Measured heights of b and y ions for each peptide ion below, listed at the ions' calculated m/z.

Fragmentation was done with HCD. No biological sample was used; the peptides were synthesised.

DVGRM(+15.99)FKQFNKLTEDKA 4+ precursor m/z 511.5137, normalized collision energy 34
215.103	20	b2
218.150	29	y2
282.137	4	y5²⁺
333.177	32	y3
338.679	6	y6²⁺
402.727	4	y7²⁺
425.716	2	b7²⁺
428.225	8	b4
441.242	3	y11³⁺
459.748	4	y8²⁺
462.219	19	y4
489.745	17	b8²⁺
494.262	22	b12³⁺
527.945	3	b13³⁺
533.282	8	y9²⁺
563.267	100	y5
563.279	100	b9²⁺
570.959	4	b14³⁺
597.312	16	y10²⁺
609.302	8	b15³⁺
610.317	28	y15³⁺
620.301	16	b10²⁺
643.340	5	y16³⁺
652.000	5	b16³⁺
676.351	29	y6
684.348	36	b11²⁺
722.329	12	b6
740.890	4	b12²⁺
804.446	4	y7
850.424	9	b7
855.935	4	b14²⁺
978.483	3	b8
1065.557	3	y9

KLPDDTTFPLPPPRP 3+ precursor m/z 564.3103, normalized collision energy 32
116.071	13	y1
233.642	5	y4²⁺
242.186	4	b2
282.169	48	y5²⁺
369.224	6	y3
387.237	2	y7²⁺
459.732	1	b8²⁺
466.277	23	y4
508.258	2	b9²⁺
511.295	1	y9²⁺
563.330	100	y5
569.293	1	b5
670.341	2	b6
676.414	5	y6
771.388	10	b7
773.467	18	y7
918.457	32	b8
1128.594	3	b10

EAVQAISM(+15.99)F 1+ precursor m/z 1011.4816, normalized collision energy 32
166.086	1	y1
201.087	39	b2
300.155	23	b3
313.122	31	y2
400.154	28	y3
428.214	36	b4
499.251	100	b5
584.275	3	y5
612.335	11	b6
699.367	4	b7
712.333	3	y6

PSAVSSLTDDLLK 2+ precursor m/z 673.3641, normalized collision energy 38
147.113	60	y1
185.092	57	b2
256.129	100	b3
260.197	27	y2
355.198	19	b4
373.281	19	y3
442.230	9	b5
488.308	17	y4
603.335	7	y5
704.383	27	y6
817.467	16	y7
904.499	18	y8
991.531	52	y9
1090.599	16	y10
1161.636	16	y11
1248.668	22	y12

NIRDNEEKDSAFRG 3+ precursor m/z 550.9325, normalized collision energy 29
228.134	4	b2
232.140	2	y2
371.678	5	b6²⁺
379.209	8	y3
384.235	4	b3
390.704	22	y7²⁺
436.199	2	b7²⁺
450.246	15	y4
455.225	18	y8²⁺
499.262	17	b4
519.746	2	y9²⁺
537.278	53	y5
557.760	37	b9²⁺
576.768	18	y10²⁺
601.276	4	b10²⁺
613.305	11	b5
634.281	6	y11²⁺
636.794	1	b11²⁺
652.305	100	y6
710.329	1	b12²⁺
712.332	7	y12²⁺
742.348	45	b6
768.874	2	y13²⁺
780.400	19	y7
871.390	47	b7
909.442	5	y8
999.485	2	b8

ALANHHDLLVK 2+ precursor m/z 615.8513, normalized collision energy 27
147.113	100	y1
185.128	29	b2
246.181	39	y2
256.166	7	b3
359.265	11	y3
380.180	13	b7²⁺
431.251	11	y7²⁺
436.722	33	b8²⁺
472.349	15	y4
488.272	14	y8²⁺
493.264	68	b9²⁺
507.267	21	b5
523.791	75	y9²⁺
542.799	19	b10²⁺
580.333	17	y10²⁺
587.376	8	y5
724.435	33	y6
759.353	33	b7
861.494	17	y7
872.437	24	b8
975.537	14	y8
985.521	46	b9
1046.574	18	y9
1084.590	39	b10

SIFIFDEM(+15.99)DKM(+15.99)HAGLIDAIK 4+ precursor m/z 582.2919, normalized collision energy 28
147.113	19	y1
201.123	61	b2
260.197	5	y2
331.234	15	y3
348.192	15	b3
446.261	5	y4
535.265	3	y14³⁺
542.795	2	y10²⁺
559.345	2	y5
573.608	9	y15³⁺
606.842	5	y11²⁺
622.631	74	y16³⁺
660.325	29	y17³⁺
709.348	100	y18³⁺
729.451	20	y7
737.873	3	y13²⁺
800.488	8	y8
802.395	8	y14²⁺
859.908	22	y15²⁺
933.442	62	y16²⁺
1865.877	2	y16

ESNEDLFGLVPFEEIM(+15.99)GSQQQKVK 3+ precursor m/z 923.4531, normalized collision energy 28
147.113	6	y1
217.082	22	b2
246.181	5	y2
331.125	10	b3
460.167	10	b4
575.194	13	b5
688.278	14	b6
832.919	100	y14²⁺
835.347	7	b7
882.453	35	y15²⁺
938.995	7	y16²⁺
967.506	68	y17²⁺
1041.040	52	y18²⁺
1155.096	12	y20²⁺
1219.617	8	y21²⁺
1664.831	18	y14